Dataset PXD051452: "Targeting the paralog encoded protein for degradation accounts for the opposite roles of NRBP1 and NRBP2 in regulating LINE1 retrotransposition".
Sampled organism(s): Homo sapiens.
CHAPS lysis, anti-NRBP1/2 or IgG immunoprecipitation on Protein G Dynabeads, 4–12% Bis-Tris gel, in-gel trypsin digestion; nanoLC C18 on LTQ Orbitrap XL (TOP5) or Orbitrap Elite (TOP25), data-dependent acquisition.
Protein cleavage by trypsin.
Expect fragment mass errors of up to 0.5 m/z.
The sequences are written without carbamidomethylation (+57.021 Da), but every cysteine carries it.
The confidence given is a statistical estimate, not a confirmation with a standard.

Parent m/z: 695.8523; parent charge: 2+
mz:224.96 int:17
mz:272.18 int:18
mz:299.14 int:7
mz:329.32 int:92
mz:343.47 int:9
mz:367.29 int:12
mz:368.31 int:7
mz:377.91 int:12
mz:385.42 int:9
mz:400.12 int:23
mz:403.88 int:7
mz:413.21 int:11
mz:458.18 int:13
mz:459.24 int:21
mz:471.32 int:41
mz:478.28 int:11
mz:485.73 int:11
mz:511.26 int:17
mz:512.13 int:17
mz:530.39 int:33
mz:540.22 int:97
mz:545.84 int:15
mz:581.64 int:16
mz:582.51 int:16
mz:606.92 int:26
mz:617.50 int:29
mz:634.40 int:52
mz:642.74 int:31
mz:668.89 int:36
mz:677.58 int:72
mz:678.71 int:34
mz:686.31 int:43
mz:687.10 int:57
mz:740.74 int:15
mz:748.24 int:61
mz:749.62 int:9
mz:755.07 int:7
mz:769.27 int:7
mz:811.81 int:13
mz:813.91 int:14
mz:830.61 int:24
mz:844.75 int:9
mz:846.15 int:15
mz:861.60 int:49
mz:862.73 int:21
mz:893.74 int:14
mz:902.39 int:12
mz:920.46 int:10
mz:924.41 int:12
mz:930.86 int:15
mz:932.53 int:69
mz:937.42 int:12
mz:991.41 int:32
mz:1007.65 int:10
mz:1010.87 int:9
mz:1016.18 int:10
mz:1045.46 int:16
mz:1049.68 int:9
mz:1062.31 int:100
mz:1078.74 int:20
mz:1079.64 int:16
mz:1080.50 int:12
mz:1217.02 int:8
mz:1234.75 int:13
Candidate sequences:
  (+42.01)-ESSLALNYAAGPR [0.70]
Precursor neutral mass: 1389.690 Da
Assignments: 272.18: y2, 329.32: y3, 400.12: y4, 471.32: y5, 634.40: y6, 748.24: y7, 861.60: y8, 932.53: y9, 459.24: b4, 530.39: b5, 920.46: b8, 991.41: b9, 1062.31: b10, 512.13: b5-18, 902.39: b8-18, 1045.46: y10 or b10-17, 687.10: parent-18^2, 862.73: y8 13C